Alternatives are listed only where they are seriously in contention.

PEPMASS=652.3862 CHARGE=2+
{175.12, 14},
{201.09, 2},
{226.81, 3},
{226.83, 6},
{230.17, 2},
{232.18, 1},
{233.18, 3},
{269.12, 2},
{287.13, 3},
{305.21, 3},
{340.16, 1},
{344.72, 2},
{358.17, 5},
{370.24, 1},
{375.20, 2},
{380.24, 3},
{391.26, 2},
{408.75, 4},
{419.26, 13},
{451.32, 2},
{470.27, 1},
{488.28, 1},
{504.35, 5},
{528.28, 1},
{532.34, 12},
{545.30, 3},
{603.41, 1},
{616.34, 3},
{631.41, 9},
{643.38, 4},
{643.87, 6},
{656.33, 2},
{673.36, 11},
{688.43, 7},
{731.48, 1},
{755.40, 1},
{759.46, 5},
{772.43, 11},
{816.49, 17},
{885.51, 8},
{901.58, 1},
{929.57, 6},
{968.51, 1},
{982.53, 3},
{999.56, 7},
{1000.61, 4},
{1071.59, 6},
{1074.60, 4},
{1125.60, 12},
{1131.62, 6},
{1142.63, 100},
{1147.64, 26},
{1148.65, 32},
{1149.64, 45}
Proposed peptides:
1) [+304.2071]-NIVGAGLAER - 99%
PTMs: a TMTpro tag on the N-terminus | Elemental formula: C50[13C]7H99N15[15N]2O17 | Calculated mass: 1302.7580 Da | Error: -0.1 ppm | Explained intensity: 38% | Bonds covered: 9 of 9 | Protein match: S-adenosylmethionine synthase (metK, Q6MPK2) | Location: 285-294 | Observed mass: 1302.758 Da | Residues whose order the peaks leave open: none
Fragment assignments: 175.12 y(1); 287.13 y(2)-NH3; 305.21 cleaved tag; 358.17 y(3)-NH3; 375.20 y(3); 391.26 a(1); 419.26 b(1); 470.27 y(4)-H2O; 488.28 y(4); 504.35 a(2); 528.28 y(5)-NH3; 532.34 b(2); 545.30 y(5); 603.41 a(3); 616.34 y(6); 631.41 b(3); 643.38 parent-H2O^2+; 643.87 parent-NH3^2+; 656.33 y(7)-NH3; 673.36 y(7); 688.43 b(4); 731.48 a(5); 755.40 y(8)-NH3; 759.46 b(5); 772.43 y(8); 816.49 b(6); 885.51 y(9); 901.58 a(7); 929.57 b(7); 1000.61 b(8)

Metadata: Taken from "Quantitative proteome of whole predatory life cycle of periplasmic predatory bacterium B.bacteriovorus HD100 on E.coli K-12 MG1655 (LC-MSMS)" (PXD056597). Origin (species): Bdellovibrio bacteriovorus HD100. Recorded for this sample: strain: HD100 and K-12 MG1655; material: cell pellet; genotype: wild type; medium: Ca/HEPES buffer. The protease used was trypsin. The experiment used Orbitrap Fusion Lumos as its mass spectrometer.